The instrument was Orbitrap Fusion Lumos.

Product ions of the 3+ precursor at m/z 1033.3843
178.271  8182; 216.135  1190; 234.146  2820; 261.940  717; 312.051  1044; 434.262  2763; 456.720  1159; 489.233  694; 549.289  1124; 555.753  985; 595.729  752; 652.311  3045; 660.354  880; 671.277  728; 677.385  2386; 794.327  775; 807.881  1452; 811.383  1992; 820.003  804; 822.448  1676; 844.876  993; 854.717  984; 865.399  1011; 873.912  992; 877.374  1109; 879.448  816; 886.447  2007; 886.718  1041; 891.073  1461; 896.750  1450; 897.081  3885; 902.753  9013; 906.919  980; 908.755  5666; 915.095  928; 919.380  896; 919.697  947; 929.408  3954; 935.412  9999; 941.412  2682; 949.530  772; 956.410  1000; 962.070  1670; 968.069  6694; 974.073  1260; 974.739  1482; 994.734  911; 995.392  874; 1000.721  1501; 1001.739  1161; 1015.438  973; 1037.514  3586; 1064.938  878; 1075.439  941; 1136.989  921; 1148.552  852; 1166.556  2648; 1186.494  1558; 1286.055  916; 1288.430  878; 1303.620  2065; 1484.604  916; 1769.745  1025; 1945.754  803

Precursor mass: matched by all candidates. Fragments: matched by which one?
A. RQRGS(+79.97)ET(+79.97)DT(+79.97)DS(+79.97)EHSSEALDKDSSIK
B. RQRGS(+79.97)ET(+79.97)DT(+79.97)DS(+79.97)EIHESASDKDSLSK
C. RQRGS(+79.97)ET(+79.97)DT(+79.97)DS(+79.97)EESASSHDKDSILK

Chosen: B (RQRGS(+79.97)ET(+79.97)DT(+79.97)DS(+79.97)EIHESASDKDSLSK). Matches among the b and y ions: 4 for A, 10 for B and 1 for C.

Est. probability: 0.99
Ion assignments: 234.146: y2 +SK; 434.262: y4 +SL; 549.289: y5 +D; 677.385: y6 +K; 879.448: y8 +SD; 1037.514: y10 +SA; 1166.556: y11 +E; 1303.620: y12 +H; 652.311: y12++; 794.327: b6; 216.135: y2-H2O; 660.354: y6-NH3; 1148.552: y11-H2O; 807.881: y15-H3PO4++; 865.399: y16-H3PO4++; 877.374: b7-H3PO4; 1288.430: b10-H3PO4; 1000.721: parent-H3PO4+++